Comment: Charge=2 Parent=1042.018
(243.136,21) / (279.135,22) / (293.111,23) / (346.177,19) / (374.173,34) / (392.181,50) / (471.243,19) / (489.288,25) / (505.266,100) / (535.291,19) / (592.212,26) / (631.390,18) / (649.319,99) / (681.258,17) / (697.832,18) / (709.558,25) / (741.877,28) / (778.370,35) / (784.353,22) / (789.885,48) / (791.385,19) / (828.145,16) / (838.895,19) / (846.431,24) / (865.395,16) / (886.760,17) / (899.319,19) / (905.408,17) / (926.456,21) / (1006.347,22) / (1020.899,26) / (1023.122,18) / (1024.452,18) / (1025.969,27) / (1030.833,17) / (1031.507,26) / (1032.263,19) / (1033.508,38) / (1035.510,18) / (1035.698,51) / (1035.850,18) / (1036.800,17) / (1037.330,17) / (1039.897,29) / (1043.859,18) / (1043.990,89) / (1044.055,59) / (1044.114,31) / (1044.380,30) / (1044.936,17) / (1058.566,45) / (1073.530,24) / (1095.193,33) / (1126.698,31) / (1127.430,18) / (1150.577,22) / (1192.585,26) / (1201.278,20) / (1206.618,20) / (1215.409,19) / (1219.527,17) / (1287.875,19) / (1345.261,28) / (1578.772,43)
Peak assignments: 649.319 y5, 778.370 y6 +E, 1578.772 y13, 789.885 y13^2, 846.431 y14^2 +L, 293.111 b2 +EY, 392.181 b3 +V, 505.266 b4 +L, 1192.585 b10, 374.173 b3-H2O, 1033.508 precursor-NH3^2
First choice: EYVLPSFEVQLEPEEKF
Conf.: strong
Calculated mass: 2082.0197 Da
Share of listed intensity explained: 29%
Backbone bonds with an ion: 6 of 16
Species: Bos taurus
Neutral mass: 2082.021 Da
Order not shown by the fragments: E1-Y2, P5-Q10, P13-F17

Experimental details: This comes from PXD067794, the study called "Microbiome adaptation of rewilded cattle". The sample is from Bos taurus. Experimental condition: material: feces; setting: rewilded free-ranging herd, forest and coastal foraging; extract: microbial cell protein, in-gel tryptic digest. The sample was digested using trypsin. The mass spectrometer used for acquisition was timsTOF Pro.